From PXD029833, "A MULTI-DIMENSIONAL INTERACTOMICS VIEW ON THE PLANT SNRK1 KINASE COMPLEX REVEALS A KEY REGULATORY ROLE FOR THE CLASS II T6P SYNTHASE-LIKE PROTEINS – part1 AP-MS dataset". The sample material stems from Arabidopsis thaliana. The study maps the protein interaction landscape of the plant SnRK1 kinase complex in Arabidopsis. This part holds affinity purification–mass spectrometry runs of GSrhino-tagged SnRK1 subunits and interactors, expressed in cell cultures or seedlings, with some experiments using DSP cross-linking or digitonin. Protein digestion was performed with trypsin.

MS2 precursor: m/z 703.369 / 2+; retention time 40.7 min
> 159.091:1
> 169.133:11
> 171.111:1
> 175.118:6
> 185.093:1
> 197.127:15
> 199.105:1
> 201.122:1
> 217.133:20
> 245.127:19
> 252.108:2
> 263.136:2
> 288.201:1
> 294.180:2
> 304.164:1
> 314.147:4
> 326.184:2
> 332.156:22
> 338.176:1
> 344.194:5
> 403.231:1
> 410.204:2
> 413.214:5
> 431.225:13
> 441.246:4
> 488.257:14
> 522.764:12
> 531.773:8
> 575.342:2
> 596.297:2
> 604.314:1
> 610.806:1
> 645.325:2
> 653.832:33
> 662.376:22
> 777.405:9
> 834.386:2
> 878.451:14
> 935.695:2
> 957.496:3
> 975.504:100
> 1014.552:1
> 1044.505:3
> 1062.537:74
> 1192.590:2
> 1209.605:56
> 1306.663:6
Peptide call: VPFSPTDSSTVLR (prob. 0.99)
Chemical formula: C62H100N16O21
Bonds covered: 10 of 12
Neutral mass: 1404.723 Da
Order not shown by the fragments: S9-V11
Marked peaks:
175.118	y1
288.201	y2
575.342	y5
662.376	y6
777.405	y7
878.451	y8
975.504	y9
488.257	y9^2
1062.537	y10
531.773	y10^2
1209.605	y11
1306.663	y12
653.832	y12^2
197.127	b2
344.194	b3
431.225	b4
957.496	y9-18
522.764	y10-18^2
1192.590	y11-17
596.297	y11-18^2
645.325	y12-17^2
326.184	b3-18
413.214	b4-18
169.133	a2
403.231	a4
171.111	internal-PT-28
199.105	internal-PT
201.122	internal-TV
217.133	internal-PF-28
245.127	internal-PF
314.147	internal-PFS-18
332.156	internal-PFS